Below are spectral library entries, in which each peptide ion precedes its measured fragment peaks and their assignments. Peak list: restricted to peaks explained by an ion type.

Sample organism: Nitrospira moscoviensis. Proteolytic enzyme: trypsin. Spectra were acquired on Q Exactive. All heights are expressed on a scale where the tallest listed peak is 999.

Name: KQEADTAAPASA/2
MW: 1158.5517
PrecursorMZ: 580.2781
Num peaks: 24
84.081 334 imm K-NH3
101.070 90 imm Q
141.101 440 internal-AP-CO
159.075 364 y2-H2O
169.096 999 internal-AP
177.085 775 y2
230.111 226 y3-H2O
238.116 103 internal-PAS-H2O
240.132 97 b2-NH3
248.122 79 y3
256.127 431 internal-PAS
258.107 78 internal-QE
311.168 58 internal-AAPA
327.163 297 y4-H2O
345.174 657 y4
363.672 67 b7-H2O(2+)
456.722 66 b9(2+)
457.235 80 b4
572.260 82 b5
726.331 58 b7-H2O
744.345 216 b7
797.371 114 b8-H2O
815.381 578 b8
983.468 64 b10
Estimated confidence: 99%

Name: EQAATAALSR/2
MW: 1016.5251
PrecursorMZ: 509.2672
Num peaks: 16
84.044 391 imm E-H2O
86.096 603 imm L/I
102.055 504 a1
175.117 314 y1
240.096 999 b2-H2O
241.080 146 b2-NH3
258.106 176 b2
262.149 130 y2
311.132 730 b3-H2O
336.194 153 y7-H2O(2+)
375.233 204 y3
446.269 366 y4
517.306 689 y5
618.352 728 y6
689.388 428 y7
760.423 646 y8
Estimated confidence: 99%